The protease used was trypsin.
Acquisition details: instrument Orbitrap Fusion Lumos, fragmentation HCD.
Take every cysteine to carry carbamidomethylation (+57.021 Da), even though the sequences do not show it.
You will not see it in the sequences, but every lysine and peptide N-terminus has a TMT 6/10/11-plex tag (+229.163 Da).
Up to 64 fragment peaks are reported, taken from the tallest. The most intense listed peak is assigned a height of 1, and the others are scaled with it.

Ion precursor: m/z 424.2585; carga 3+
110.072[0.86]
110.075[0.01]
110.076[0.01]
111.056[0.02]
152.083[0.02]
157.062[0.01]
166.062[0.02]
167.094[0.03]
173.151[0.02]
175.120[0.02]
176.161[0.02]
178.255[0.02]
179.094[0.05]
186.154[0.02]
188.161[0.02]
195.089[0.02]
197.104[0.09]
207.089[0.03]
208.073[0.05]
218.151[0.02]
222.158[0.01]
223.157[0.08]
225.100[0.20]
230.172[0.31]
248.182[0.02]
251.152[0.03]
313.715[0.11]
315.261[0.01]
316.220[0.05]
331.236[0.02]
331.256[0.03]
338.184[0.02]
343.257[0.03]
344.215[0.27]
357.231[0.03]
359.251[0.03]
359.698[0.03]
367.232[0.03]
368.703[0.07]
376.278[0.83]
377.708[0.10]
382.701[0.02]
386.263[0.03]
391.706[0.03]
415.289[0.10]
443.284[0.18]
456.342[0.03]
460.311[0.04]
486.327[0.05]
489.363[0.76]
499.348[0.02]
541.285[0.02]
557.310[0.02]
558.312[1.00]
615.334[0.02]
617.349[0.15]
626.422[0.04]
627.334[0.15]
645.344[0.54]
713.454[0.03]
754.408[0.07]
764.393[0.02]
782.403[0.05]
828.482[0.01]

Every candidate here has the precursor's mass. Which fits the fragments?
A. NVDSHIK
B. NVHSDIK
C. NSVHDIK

Result: A, NVDSHIK. A count of matched b and y ions gives 13 for A, 7 for B and 5 for C.

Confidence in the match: secure, 99%
Ion assignments: 110.072: imm(H), 197.104: int SH-28, 207.089: int SH-18, 223.157: int HI-28, 225.100: int SH, 230.172: whole tag, 251.152: int HI, 313.715: y3^2, 316.220: a1, 338.184: int SHI, 344.215: b1, 357.231: y4^2, 359.251: y1-17, 376.278: y1, 382.701: b5-18^2, 391.706: b5^2, 415.289: a2, 443.284: b2, 489.363: y2, 541.285: b3-17, 558.312: b3, 617.349: a4, 626.422: y3, 627.334: b4-18, 645.344: b4, 713.454: y4, 754.408: a5, 764.393: b5-18, 782.403: b5, 828.482: y5